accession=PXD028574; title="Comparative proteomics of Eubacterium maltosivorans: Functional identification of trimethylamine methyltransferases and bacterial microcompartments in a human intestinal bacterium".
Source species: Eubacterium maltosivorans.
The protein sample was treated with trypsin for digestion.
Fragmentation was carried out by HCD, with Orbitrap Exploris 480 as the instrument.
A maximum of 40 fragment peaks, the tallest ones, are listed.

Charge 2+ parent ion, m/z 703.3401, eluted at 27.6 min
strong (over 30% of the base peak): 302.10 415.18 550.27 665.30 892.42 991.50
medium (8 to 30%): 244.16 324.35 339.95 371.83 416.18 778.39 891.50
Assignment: DGELVNIDGFGNR
Conf.: 99%
Modified residues: none
Calculated mass: 1404.6634 Da
Bond coverage: 6 of 12
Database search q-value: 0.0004
Source protein: Lactate utilization protein (CPZ25_015360, A0A4P9CAM1)
Species: Eubacterium maltosivorans
Precursor neutral mass: 1404.666 Da
Peaks accounted for: 550.27 [y5], 665.30 [y6], 778.39 [y7], 892.42 [y8], 991.50 [y9], 302.10 [b3], 415.18 [b4]